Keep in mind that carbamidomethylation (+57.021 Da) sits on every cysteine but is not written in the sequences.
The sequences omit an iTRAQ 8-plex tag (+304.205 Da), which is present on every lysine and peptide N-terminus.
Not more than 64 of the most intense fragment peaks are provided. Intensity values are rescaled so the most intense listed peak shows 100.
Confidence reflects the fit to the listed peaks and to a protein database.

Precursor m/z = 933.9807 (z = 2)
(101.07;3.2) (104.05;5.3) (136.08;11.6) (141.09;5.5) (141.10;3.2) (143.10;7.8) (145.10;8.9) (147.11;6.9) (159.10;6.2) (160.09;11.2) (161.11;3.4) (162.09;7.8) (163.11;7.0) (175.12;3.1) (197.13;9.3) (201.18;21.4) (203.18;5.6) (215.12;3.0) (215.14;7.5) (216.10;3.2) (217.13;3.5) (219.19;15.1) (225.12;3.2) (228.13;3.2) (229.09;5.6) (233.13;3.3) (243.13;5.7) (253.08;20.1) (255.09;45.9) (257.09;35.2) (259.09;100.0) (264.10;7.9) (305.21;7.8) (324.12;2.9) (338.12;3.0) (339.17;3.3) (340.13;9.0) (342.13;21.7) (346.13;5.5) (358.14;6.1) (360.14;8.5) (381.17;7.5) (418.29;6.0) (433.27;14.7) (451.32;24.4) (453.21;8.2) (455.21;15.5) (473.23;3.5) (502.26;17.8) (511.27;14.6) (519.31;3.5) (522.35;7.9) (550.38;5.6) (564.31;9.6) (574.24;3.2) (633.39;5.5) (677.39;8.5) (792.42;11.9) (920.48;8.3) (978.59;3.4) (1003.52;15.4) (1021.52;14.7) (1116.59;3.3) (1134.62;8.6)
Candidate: QMLDQTLLELNNM
Match confidence: 99%
Theoretical neutral mass: 1865.9534 Da; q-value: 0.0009; Specificity: one end was not made by the enzyme; Order not fixed by the main ion series: L8-N11, N12-M13
Assignments: Imm-Q (101.07), Imm-M (104.05), y2 (264.10), tag ion (305.21), b1 (433.27), b2 (564.31), b3 (677.39), b4 (792.42), b5 (920.48), b6-H2O (1003.52), b6 (1021.52), b7-H2O (1116.59), b7 (1134.62)

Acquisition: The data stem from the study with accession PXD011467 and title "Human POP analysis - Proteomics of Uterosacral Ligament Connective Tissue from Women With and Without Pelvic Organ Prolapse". The sample was taken from Homo sapiens. Digested with trypsin. MS used: Q Exactive.